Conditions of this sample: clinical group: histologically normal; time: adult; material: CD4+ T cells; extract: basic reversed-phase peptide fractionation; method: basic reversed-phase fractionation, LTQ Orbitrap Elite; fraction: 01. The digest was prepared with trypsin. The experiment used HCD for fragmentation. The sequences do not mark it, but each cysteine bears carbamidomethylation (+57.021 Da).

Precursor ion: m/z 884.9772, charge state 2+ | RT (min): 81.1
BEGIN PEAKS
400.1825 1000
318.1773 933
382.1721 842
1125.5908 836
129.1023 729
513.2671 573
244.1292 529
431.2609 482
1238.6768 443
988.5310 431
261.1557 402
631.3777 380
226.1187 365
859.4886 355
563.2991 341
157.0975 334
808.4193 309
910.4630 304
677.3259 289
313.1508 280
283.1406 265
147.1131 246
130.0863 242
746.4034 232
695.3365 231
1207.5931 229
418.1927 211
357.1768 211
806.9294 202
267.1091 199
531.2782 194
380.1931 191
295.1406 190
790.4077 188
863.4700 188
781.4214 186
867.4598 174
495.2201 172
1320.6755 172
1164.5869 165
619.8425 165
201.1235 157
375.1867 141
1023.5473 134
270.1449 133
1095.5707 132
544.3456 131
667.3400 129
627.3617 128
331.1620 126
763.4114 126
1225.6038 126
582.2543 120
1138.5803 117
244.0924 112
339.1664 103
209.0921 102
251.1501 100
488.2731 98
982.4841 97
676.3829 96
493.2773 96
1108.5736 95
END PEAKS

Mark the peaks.
ion	m/z
y1	147.1131
y2	261.1557
y3	318.1773
y4	431.2609
y5	544.3456
y6	631.3777
y7	746.4034
y8	859.4886
y9	988.5310
y10	1125.5908
y10++	563.2991
y11	1238.6768
y11++	619.8425
y12++	676.3829
y14++	763.4114
y15++	806.9294
b1	157.0975
b2	244.1292
b3	331.1620
b4	418.1927
b5	531.2782
b7	781.4214
b8	910.4630
b9	1023.5473
b10	1138.5803
b11	1225.6038
y1-NH3	130.0863
y10-NH3	1108.5736
b2-H2O	226.1187
b3-H2O	313.1508
b4-H2O	400.1825
b5-H2O	513.2671
b11-H2O	1207.5931
b12-H2O	1320.6755
a1	129.1023
int SI	201.1235
int IH	251.1501
int HE	267.1091
int SSSI	375.1867
int IHE	380.1931
int IIHE	493.2773
int HEID	495.2201

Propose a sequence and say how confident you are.
(+43.01)-LSSSIIHEIDSILGNK [99%]

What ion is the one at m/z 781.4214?
The identity of the m/z 781.4214 peak is b7: the first 7 residues (LSSSIIH), charge 1+.